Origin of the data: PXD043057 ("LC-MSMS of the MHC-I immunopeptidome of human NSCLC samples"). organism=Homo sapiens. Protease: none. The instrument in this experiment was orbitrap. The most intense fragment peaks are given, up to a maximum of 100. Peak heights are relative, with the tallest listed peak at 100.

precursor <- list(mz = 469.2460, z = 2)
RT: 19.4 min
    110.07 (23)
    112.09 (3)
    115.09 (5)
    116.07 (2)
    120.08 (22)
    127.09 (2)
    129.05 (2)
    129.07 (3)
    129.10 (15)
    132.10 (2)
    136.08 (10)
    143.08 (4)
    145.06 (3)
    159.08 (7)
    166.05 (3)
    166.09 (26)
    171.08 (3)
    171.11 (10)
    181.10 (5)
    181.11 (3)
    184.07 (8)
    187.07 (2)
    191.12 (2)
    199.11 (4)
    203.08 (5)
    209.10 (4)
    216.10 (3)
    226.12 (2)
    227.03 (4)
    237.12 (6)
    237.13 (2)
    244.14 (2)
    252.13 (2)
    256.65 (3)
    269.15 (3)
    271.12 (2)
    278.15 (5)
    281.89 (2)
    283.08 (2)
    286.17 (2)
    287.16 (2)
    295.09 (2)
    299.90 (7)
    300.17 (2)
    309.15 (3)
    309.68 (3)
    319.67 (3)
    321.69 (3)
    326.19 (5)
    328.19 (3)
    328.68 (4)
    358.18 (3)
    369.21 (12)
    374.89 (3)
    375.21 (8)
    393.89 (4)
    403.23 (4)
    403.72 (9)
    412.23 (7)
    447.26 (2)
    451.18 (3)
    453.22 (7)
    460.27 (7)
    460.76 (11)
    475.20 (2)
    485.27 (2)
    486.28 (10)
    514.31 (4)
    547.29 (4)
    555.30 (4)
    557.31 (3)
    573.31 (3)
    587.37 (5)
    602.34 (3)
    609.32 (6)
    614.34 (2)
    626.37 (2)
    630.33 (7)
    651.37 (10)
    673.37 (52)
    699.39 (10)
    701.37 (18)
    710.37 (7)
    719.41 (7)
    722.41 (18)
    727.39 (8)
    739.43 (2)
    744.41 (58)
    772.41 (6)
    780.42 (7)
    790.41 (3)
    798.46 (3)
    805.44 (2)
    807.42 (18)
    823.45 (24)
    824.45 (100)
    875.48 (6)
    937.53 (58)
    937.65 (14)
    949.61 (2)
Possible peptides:
#1 SRNKSGAAF (probable, 90%)
Modifications: none; Molecular formula: C39H64N14O13; Calculated monoisotopic mass: 936.4777 Da; Precursor error: -0.3 ppm; Matched intensity: 28%; Bond coverage: 7 of 8; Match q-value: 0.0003; Protein: RNA-binding protein MEX3A (MEX3A, A1L020); Location: 206-214; Observed mass: 936.477 Da; Residues whose order the peaks leave open: S1-R2
Identified fragments:
744.41	a8
673.37	a7
166.09	y1
120.08	imm(F)
701.37	b7
486.28	b4
630.33	b6
237.12	y2
772.41	b8
278.15	b5-H2O 2+
555.30	b5-H2O
358.18	b3
602.34	a6
112.09	imm(R-NH3)
573.31	b5
287.16	b5 2+
244.14	b2